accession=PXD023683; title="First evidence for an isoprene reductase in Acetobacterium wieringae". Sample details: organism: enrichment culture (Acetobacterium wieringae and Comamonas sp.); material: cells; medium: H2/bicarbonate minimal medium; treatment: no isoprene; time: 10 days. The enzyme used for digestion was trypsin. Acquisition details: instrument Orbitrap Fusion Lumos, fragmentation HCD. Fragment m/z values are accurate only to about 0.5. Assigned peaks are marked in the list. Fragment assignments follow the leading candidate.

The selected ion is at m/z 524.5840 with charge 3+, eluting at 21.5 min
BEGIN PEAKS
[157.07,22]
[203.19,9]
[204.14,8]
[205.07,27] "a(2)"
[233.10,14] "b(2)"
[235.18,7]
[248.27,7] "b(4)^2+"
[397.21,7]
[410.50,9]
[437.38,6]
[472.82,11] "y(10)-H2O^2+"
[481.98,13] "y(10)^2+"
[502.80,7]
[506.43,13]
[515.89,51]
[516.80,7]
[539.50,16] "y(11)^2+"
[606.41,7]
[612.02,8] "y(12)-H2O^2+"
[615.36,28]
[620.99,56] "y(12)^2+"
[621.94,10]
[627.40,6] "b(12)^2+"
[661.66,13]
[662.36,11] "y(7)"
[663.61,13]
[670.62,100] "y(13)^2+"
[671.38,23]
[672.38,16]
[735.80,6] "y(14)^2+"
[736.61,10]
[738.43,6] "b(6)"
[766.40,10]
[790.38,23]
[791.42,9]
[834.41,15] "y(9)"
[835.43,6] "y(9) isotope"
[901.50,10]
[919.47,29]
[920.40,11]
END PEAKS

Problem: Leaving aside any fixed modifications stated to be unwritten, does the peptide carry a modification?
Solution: Modifications to report: none.

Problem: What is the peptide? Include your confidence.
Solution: TMVYDKGDGASKDGK
Confidence: confident

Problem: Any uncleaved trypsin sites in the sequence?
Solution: 2, located after K6 and K12.